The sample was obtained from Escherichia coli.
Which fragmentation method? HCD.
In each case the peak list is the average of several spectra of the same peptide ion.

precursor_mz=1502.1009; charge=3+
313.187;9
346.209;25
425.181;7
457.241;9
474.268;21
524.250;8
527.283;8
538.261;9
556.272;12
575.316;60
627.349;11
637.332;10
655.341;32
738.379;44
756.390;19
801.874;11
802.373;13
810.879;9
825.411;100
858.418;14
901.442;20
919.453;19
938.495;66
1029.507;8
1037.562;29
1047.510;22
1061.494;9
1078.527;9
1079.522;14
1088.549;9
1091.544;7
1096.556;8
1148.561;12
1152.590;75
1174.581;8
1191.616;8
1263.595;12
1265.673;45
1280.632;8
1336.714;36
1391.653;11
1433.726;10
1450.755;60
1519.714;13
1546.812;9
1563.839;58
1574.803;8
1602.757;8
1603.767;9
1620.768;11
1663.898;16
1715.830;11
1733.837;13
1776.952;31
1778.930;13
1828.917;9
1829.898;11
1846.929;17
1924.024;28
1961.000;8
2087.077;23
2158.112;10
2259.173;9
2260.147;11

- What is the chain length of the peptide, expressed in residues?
  41 residues.

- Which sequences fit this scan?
  AAGIQDVTYQTDQQTLILNTATAYFNVLNAIDVLSYTQAQK
Certainty: 99%

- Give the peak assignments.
  313.187 = b4; 346.209 = y3; 425.181 = int. YFN; 457.241 = y4-17; 474.268 = y4; 524.250 = int. YFNV; 538.261 = b6-18; 556.272 = b6; 575.316 = y5; 627.349 = a7; 637.332 = b7-18; 655.341 = b7; 738.379 = y6; 756.390 = b8; 825.411 = y7; 901.442 = b9-18; 919.453 = b9; 938.495 = y8; 1029.507 = b10-18; 1037.562 = y9; 1047.510 = b10; 1148.561 = b11; 1152.590 = y10; 1263.595 = b12; 1265.673 = y11; 1336.714 = y12; 1391.653 = b13; 1433.726 = y13-17; 1450.755 = y13; 1519.714 = b14; 1546.812 = y14-17; 1563.839 = y14; 1715.830 = b16-18; 1733.837 = b16; 1776.952 = y16; 1828.917 = b17-18; 1829.898 = b17-17; 1846.929 = b17; 1924.024 = y17; 2087.077 = y18; 2158.112 = y19; 2259.173 = y20; 2260.147 = y20 isotope